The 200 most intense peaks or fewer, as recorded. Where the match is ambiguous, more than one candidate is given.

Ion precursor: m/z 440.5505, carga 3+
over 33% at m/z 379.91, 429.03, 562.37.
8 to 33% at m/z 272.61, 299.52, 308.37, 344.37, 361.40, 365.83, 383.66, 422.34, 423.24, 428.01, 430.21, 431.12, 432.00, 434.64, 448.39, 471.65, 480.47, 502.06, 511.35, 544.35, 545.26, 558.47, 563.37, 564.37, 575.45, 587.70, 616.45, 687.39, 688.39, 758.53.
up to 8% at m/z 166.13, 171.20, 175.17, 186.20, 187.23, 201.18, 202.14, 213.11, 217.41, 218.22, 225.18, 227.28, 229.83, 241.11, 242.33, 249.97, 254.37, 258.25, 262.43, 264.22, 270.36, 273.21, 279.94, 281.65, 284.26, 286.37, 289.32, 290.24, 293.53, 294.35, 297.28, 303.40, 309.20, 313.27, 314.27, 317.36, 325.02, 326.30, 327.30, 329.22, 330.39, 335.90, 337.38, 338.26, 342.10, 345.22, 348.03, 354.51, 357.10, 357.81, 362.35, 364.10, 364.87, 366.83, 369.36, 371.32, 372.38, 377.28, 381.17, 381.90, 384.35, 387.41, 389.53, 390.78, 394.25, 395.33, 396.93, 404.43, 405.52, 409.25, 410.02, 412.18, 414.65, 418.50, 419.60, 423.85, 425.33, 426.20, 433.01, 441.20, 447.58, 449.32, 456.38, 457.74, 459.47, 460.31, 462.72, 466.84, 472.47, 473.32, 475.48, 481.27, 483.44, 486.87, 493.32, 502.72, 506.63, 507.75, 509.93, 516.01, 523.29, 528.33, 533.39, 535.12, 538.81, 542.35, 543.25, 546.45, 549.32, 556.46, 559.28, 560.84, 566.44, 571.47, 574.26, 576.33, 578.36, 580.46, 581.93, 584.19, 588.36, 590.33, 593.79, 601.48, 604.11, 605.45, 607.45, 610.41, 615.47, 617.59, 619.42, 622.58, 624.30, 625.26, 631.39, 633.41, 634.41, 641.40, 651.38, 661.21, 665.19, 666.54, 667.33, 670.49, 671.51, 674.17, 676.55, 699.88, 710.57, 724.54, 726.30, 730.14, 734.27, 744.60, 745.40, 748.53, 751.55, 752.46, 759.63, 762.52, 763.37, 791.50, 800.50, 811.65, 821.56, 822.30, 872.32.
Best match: KAVMQEANSADR, probability 0.99
Mods: none | Formula: C52H90N18O20S | Monoisotopic mass: 1318.6299 Da | Precursor error: -0.2 ppm | Explained intensity: 31% | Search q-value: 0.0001
Peak identities: 175.17 = y1, 290.24 = y2, 299.52 = b3, 344.37 = b6++ or y3-NH3, 361.40 = y3, 362.35 = y3 isotope, 379.91 = b7++, 428.01 = b8-H2O++, 448.39 = y4, 449.32 = y4 isotope, 480.47 = b9++, 511.35 = y9++, 544.35 = y5-H2O, 558.47 = b5, 559.28 = b5 isotope, 562.37 = y5, 563.37 = y5 isotope, 633.41 = y6, 687.39 = b6, 758.53 = b7, 759.63 = b7 isotope, 762.52 = y7

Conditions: Organisms in this study: Bathymodiolus thermophilus and Bathymodiolus azoricus. The sample: material: gill tissue. Digestion was done with trypsin. Fragment tolerance: 0.5 m/z.